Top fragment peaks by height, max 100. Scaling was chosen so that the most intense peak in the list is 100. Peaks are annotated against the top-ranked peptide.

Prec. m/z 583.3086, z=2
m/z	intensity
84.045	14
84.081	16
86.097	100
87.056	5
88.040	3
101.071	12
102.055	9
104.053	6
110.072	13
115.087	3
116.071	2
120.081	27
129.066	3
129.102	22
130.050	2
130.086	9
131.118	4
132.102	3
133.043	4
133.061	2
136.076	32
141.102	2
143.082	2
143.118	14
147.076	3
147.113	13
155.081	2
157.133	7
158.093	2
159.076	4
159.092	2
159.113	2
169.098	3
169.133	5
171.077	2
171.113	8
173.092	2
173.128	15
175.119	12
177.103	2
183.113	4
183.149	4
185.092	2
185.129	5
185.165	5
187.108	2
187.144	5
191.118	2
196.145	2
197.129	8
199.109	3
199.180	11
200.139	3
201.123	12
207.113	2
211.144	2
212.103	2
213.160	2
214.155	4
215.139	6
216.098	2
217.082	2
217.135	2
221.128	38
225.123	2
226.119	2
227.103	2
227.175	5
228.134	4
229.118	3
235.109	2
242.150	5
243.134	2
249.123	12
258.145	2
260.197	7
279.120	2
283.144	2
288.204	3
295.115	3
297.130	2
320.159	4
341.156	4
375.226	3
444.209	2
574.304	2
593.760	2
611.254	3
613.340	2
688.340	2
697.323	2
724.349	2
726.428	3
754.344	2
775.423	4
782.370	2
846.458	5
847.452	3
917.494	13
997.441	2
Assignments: immonium K-NH3 (84.081) | immonium L/I (86.097) | immonium D (88.040) | immonium F (120.081) | y1-H2O (129.102) | y1-NH3 (130.086) | y1 (147.113) | a2 (221.128) | b2 (249.123) | y2 (260.197) | b3 (320.159) | y3 (375.226) | precursor-H2O(2+) (574.304) | y7 (775.423) | y8 (846.458) | y9 (917.494)
Possible peptides:
1. TFAASDVVDLK (moderate, 75%)

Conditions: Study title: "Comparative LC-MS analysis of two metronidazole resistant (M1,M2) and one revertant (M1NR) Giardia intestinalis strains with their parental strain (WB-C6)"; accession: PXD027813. Species: Giardia lamblia ATCC 50803. Sample details: material: trophozoite cells; medium: TYI-S-33; strain: WB-C6; genotype: parental, metronidazole sensitive. Protein digestion was performed with trypsin. The measurements used Q Exactive Plus as the mass spectrometer and HCD for fragmentation.